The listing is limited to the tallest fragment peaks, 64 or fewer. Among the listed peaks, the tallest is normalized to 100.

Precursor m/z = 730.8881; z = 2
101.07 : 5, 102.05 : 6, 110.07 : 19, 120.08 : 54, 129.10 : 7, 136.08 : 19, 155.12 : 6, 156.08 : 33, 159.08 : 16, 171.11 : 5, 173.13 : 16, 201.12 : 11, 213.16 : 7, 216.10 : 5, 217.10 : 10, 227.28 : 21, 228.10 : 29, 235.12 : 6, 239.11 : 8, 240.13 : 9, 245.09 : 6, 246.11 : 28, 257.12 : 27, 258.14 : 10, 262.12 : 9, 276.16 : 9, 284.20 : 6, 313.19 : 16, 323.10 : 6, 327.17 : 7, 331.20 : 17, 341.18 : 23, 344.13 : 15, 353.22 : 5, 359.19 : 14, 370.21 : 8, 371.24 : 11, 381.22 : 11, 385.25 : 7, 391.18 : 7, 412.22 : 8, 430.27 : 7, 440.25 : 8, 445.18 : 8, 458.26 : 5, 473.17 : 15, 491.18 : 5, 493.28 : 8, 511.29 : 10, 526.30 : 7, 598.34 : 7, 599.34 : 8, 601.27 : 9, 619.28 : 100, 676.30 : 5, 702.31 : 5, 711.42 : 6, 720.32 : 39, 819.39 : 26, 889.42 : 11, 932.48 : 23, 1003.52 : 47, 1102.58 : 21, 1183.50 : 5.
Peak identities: 276.16 -> y2 +EK, 391.18 -> y3 +D, 619.28 -> y5 +PM, 720.32 -> y6 +T, 819.39 -> y7 +V, 932.48 -> y8 +I, 1003.52 -> y9 +A, 1102.58 -> y10 +V, 159.08 -> b2 +TG, 246.11 -> b3 +S, 359.19 -> b4 +I, 458.26 -> b5 +V, 129.10 -> y1-H2O, 258.14 -> y2-H2O, 601.27 -> y5-H2O, 702.31 -> y6-H2O, 228.10 -> b3-H2O, 341.18 -> b4-H2O, 440.25 -> b5-H2O, 511.29 -> b6-H2O, 331.20 -> a4, 430.27 -> a5, 171.11 -> int(VA), 173.13 -> int(SI-CO), 201.12 -> int(SI), 213.16 -> int(IV), 284.20 -> int(IVA), 344.13 -> int(PMD), 385.25 -> int(AIVT), 445.18 -> int(TPMD), 473.17 -> int(PMDE), 102.05 -> imm(E)
Proposed sequence: TGSIVAIVTPMDEK
Confidence in the match: more likely than not
Next best: TGSIVALVTPMDEK (less likely)
These differ only by I and L, which have the same mass.

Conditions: Proteolytic enzyme: trypsin. Fragmentation method: HCD.